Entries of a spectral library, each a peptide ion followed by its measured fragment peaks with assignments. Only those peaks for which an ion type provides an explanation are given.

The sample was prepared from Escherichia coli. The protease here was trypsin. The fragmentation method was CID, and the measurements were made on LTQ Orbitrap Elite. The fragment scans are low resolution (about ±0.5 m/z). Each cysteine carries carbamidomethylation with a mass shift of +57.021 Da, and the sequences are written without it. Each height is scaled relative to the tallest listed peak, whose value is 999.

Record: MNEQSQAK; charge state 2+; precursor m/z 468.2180
147.05=58 y1+,201.06=80 y2-NH3+,218.07=144 y2+,229.07=143 b2-NH3+
245.91=341 b2+,345.97=108 y3+ or y6++,357.98=60 b3-NH3+,374.97=268 b3+
376.02=44 b3+ M+1,402.73=115 y7++,433.10=433 y4+,434.08=87 y4+ M+1
459.50=999 p-H2O++,503.03=85 b4+,561.15=350 y5+,562.12=81 y5+ M+1
690.19=743 y6+,691.18=218 y6+ M+1,718.22=40 b6+,772.15=46 b7-NH3+
787.17=56 y7-NH3+,789.26=36 b7+,804.19=343 y7+,805.21=150 y7+ M+1
Assignment confidence: 0.99